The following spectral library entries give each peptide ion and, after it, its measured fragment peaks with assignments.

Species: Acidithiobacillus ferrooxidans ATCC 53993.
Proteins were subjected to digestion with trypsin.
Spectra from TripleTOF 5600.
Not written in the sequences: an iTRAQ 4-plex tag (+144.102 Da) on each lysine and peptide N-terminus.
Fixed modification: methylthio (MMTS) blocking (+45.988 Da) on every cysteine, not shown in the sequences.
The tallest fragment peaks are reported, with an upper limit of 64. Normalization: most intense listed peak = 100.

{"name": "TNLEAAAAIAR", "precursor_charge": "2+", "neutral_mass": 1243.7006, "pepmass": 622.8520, "moz": [145.109, 175.117, 200.143, 216.129, 218.161, 226.123, 229.128, 246.154, 258.188, 287.117, 288.147, 291.212, 301.178, 343.158, 346.177, 360.204, 363.154, 388.260, 414.213, 416.284, 442.265, 445.294, 460.266, 473.278, 499.289, 501.304, 539.348, 572.338, 574.305, 582.317, 596.298, 602.333, 614.357, 627.339, 643.383, 671.363, 673.360, 713.338, 730.377, 744.381, 772.431, 787.448, 797.415, 815.442, 828.463, 830.473, 859.470, 871.452, 885.523, 927.506, 945.538, 958.501, 970.534, 982.534, 987.536, 999.563, 1031.541, 1040.599, 1056.568, 1067.532, 1082.555, 1100.610, 1113.560, 1244.720], "ab": [17, 14, 6, 12, 12, 9, 9, 17, 10, 11, 6, 15, 7, 9, 7, 24, 6, 8, 9, 7, 8, 17, 10, 19, 6, 8, 6, 15, 7, 6, 7, 12, 10, 7, 39, 7, 19, 7, 7, 16, 34, 7, 7, 21, 11, 7, 12, 7, 19, 7, 7, 8, 13, 11, 6, 35, 6, 14, 20, 6, 21, 100, 6, 97], "ion": ["cleaved tag", "y1", "", "", "a1", "", "y2-17", "b1", "", "", "", "", "", "", "", "b2", "", "", "", "", "", "a3", "", "b3", "", "", "", "", "", "", "", "b4", "", "", "y7", "", "b5", "", "", "", "y8", "a7", "b7-18", "b7", "", "", "", "", "y9", "", "", "", "", "b9-17", "", "b9", "", "", "", "", "", "", "", ""]}
Match confidence: 99%

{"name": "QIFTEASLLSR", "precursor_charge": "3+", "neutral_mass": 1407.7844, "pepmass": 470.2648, "moz": [110.073, 112.088, 120.082, 136.077, 145.113, 158.092, 173.129, 175.121, 201.127, 228.145, 230.197, 235.117, 245.125, 245.176, 246.175, 258.190, 262.147, 273.170, 278.139, 280.178, 291.216, 302.150, 341.228, 347.173, 358.223, 372.204, 375.234, 386.250, 388.261, 390.282, 393.257, 401.217, 405.258, 488.315, 505.317, 508.293, 515.299, 519.295, 520.289, 533.315, 541.335, 543.326, 557.336, 565.310, 575.350, 614.354, 616.351, 628.357, 635.316, 646.382, 662.363, 745.413, 763.406, 775.430, 787.414, 787.420, 872.469, 900.501, 985.545, 1002.582, 1148.624, 1302.683, 1309.725, 1399.769], "ab": [39, 12, 52, 18, 47, 19, 17, 26, 15, 10, 12, 17, 17, 12, 11, 18, 14, 100, 11, 55, 40, 10, 12, 16, 21, 10, 52, 65, 15, 13, 11, 10, 16, 34, 19, 10, 17, 11, 38, 33, 10, 11, 13, 18, 54, 14, 33, 14, 63, 28, 47, 12, 22, 13, 36, 43, 10, 17, 16, 11, 18, 17, 16, 11], "ion": ["", "R-17 immonium", "F immonium", "", "", "y1-17", "", "y1", "", "", "", "", "y2-17", "a1", "", "", "y2", "b1", "", "", "", "", "", "", "", "", "y3", "b2", "", "", "", "", "", "y4", "a3", "", "b3-18", "", "", "b3", "", "", "y5-18", "", "y5", "", "b4-18", "", "", "y6", "", "b5-18", "b5", "y7", "", "", "", "", "", "", "", "", "", ""]}
Match confidence: 99%

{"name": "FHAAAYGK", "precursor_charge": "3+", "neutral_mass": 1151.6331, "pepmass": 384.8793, "moz": [110.071, 136.080, 145.113, 158.035, 201.626, 207.025, 221.090, 225.040, 239.092, 243.982, 264.180, 269.020, 269.973, 287.957, 291.218, 292.191, 295.100, 299.055, 309.125, 314.009, 316.051, 317.139, 320.943, 323.994, 342.046, 348.239, 367.094, 401.242, 401.246, 429.231, 429.237, 500.258, 500.287, 507.288, 511.297, 525.738, 529.325, 533.273, 535.300, 552.374, 564.329, 571.312, 571.326, 572.302, 574.296, 582.332, 603.381, 642.397, 653.396, 737.399, 783.305, 797.451, 803.430, 803.466, 831.439, 879.393, 1094.620, 1202.628], "ab": [13, 26, 16, 7, 6, 8, 13, 16, 12, 11, 12, 7, 9, 8, 31, 17, 7, 8, 7, 5, 6, 4, 6, 9, 5, 100, 5, 7, 38, 15, 54, 13, 20, 4, 45, 3, 3, 2, 2, 2, 2, 10, 8, 2, 4, 16, 5, 4, 8, 2, 2, 6, 2, 5, 2, 2, 2, 2], "ion": ["H immonium", "", "", "", "", "", "internal YG", "", "", "", "a1", "", "", "", "y1", "", "", "", "", "", "", "", "", "", "", "y2", "", "a2", "", "", "b2", "", "", "", "y3", "", "", "", "", "", "y4-18", "b4", "", "", "", "y4", "", "", "", "", "", "", "", "", "", "", "", ""]}
Match confidence: 99%